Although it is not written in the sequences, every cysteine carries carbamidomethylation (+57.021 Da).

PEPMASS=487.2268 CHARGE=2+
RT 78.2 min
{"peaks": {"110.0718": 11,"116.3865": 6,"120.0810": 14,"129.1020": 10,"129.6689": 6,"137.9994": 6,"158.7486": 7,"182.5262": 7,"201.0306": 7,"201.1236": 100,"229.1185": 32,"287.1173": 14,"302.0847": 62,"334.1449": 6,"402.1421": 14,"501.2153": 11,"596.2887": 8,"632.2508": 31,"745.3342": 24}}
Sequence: VEEEEPNK
Reliability: 0.60
Labelled peaks: y6 at 745.3342 | b2 at 229.1185 | y1-H2O at 129.1020 | a2 at 201.1236

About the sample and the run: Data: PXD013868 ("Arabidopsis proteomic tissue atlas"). The biological material was derived from Arabidopsis thaliana. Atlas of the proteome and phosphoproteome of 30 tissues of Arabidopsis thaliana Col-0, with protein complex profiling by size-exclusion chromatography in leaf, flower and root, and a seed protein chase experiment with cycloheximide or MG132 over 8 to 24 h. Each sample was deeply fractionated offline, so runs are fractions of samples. The sample: strain: Columbia-0; genotype: wild type. The sample was digested using trypsin. Instrument: Q Exactive HF (fragmentation by HCD).